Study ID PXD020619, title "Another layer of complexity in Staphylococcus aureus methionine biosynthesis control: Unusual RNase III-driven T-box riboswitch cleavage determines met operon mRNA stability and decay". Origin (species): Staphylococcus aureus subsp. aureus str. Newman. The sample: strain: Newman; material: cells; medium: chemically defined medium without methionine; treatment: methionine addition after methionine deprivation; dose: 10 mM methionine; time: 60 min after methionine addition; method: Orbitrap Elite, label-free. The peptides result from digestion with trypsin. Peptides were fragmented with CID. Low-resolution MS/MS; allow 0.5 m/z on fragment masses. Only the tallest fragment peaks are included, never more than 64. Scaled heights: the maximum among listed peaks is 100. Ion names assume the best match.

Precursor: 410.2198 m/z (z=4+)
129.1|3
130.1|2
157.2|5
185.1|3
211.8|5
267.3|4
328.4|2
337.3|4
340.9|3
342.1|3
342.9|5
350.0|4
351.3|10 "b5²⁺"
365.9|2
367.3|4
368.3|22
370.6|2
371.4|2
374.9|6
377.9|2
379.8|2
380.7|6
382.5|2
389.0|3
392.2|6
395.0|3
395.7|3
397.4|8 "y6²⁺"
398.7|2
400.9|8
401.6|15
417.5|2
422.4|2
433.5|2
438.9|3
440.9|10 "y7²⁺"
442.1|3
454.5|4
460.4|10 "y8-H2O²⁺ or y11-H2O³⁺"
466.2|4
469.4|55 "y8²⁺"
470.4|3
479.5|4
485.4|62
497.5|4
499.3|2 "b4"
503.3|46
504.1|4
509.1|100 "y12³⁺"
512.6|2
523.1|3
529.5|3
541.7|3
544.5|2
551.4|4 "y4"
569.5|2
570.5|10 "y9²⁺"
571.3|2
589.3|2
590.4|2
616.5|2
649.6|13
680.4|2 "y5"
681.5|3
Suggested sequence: IKEQW[Oxidation]GSLEEFKK - fairly high, 90%
Modified residues: oxidation on W5; Chemical formula: C75H116N18O23; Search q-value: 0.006; Protein: Superoxide dismutase [Mn/Fe] 1 (sodA, P0A0J1); Location: 102-114; Organism: Staphylococcus aureus; Neutral mass: 1636.850 Da